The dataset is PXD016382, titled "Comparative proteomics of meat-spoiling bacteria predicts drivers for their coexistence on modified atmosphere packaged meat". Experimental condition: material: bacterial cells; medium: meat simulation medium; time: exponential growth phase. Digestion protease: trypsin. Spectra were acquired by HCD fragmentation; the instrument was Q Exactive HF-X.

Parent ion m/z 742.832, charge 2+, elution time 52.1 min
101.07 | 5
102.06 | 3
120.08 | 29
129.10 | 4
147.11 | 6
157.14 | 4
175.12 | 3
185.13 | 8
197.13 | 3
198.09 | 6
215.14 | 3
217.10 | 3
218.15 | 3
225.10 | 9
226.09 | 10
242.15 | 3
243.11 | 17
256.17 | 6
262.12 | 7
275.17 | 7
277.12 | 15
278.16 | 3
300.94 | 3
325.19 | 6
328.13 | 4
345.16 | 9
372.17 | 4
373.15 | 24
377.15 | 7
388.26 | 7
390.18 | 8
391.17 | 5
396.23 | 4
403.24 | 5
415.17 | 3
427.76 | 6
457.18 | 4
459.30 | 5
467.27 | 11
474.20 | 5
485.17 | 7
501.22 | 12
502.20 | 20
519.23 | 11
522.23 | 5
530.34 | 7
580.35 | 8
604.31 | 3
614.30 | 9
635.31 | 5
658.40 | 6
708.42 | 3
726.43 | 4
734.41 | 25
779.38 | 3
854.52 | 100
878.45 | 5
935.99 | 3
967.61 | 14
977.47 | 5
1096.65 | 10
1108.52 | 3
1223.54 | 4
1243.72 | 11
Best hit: FNDMNEVIDEMK [high]
Molecular formula: C62H97N15O23S2
Monoisotopic mass: 1483.6323 Da
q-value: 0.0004
Precursor neutral mass: 1483.649 Da
Peptide ends: one end was not made by the enzyme
Matched peaks: imm(F) (120.08) | b3 (377.15) | b2 (262.12) | y1 (147.11) | y5 (635.31) | y4 (522.23) | y8 (977.47) | y1-H2O (129.10) | y10 (1223.54) | imm(E) (102.06) | y2 (278.16) | y9 (1108.52)